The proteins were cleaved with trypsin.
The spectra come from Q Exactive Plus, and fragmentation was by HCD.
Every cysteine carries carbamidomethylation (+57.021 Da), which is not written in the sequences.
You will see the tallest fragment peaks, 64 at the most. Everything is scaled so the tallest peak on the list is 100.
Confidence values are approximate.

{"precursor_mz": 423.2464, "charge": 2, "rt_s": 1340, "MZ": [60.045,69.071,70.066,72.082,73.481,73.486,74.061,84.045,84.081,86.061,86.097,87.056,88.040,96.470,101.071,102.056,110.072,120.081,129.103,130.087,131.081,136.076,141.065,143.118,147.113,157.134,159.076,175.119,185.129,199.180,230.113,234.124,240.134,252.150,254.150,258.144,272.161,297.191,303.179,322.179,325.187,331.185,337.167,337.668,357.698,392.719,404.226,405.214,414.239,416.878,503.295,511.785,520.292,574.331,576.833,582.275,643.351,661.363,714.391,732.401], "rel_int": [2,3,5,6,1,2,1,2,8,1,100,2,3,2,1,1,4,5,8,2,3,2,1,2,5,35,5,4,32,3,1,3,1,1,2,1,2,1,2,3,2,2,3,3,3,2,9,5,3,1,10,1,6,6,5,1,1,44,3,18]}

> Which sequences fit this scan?
IASAVTQR, near certain

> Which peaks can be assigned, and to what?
{"imm S": 60.045, "imm V": 72.082, "imm T": 74.061, "imm Q-NH3": 84.045, "imm L/I": 86.097, "imm Q": 101.071, "internal AS-CO": 131.081, "internal AS-H2O": 141.065, "a2": 157.134, "internal AS": 159.076, "y1": 175.119, "b2": 185.129, "internal TQ": 230.113, "internal SAV-H2O": 240.134, "y4++": 252.150, "b3-H2O": 254.150, "internal SAV": 258.144, "b3": 272.161, "y2": 303.179, "y6-H2O++": 322.179, "b4-H2O": 325.187, "y6++": 331.185, "y7-H2O++": 357.698, "y3": 404.226, "prec-H2O++": 414.239, "y4": 503.295, "y5": 574.331, "y6-H2O": 643.351, "y6": 661.363, "y7-H2O": 714.391, "y7": 732.401}